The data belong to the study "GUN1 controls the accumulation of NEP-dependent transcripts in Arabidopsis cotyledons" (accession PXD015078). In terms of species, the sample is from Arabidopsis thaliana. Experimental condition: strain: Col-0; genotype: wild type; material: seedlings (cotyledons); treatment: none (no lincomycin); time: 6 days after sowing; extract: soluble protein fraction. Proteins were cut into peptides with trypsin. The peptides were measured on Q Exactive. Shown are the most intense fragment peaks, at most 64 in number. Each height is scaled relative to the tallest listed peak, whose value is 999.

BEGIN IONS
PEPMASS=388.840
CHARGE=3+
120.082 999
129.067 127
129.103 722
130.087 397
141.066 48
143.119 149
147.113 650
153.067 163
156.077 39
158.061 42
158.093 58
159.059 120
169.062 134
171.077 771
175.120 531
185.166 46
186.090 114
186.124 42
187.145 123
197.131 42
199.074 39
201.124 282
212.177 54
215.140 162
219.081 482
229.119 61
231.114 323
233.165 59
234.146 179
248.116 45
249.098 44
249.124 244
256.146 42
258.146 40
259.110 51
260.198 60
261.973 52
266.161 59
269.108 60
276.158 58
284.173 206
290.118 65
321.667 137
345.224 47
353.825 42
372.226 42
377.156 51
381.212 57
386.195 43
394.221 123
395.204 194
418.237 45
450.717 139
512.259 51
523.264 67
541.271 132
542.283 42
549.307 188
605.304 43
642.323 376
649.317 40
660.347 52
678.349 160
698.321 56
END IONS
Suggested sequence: DMEFTEQHK
Probability correct: 0.99
Modifications: none
Chemical formula: C49H73N13O18S
Calculated monoisotopic mass: 1163.4917 Da
Cleavages seen: 5 of 8
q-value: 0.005
Observed mass: 1163.498 Da
Stretches of unproven order: D1-E3, E6-Q7
Assignments: 120.082 (immonium F), 129.103 (y1-18), 130.087 (y1-17), 147.113 (y1), 219.081 (a2), 266.161 (y2-18), 284.173 (y2), 321.667 (y5^2+), 386.195 (y6-18^2+), 394.221 (y3-18), 395.204 (y6^2+), 450.717 (y7-18^2+), 523.264 (y4-18), 541.271 (y4), 642.323 (y5)